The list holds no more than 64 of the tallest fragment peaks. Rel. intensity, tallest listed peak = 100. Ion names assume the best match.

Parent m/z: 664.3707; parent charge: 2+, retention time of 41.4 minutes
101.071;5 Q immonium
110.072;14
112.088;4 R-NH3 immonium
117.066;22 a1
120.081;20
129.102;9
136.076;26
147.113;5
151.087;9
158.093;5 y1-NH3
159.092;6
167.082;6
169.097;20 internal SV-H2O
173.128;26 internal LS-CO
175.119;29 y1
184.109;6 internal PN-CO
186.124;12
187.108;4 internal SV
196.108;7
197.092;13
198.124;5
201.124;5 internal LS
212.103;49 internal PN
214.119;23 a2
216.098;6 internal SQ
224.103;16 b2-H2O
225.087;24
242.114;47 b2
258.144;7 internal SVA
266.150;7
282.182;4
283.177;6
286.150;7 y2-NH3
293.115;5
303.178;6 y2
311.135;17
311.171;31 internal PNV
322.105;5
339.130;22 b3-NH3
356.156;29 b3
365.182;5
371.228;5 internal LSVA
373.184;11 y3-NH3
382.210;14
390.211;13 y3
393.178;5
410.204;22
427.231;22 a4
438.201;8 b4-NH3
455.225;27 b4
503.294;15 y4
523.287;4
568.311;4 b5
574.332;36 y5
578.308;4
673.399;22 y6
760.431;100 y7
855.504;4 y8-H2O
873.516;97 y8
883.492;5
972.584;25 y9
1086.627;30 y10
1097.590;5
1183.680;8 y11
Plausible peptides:
1. [Carbamidomethyl]-SPNVLSVALSQR, probability 80%
2. anything else, probability 20%
Observed mass: 1326.727 Da

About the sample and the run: The biological source of the sample is Homo sapiens. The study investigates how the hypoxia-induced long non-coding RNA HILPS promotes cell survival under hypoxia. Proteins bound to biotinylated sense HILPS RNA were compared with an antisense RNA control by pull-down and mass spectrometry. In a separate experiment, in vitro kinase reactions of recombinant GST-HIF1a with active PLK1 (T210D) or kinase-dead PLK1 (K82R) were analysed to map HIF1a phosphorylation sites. Sample conditions: material: in vitro kinase reaction (recombinant GST-HIF1a); treatment: kinase: PLK1 K82R (kinase-dead control). Cleaved with trypsin. Instrument: Q Exactive; fragmentation: HCD.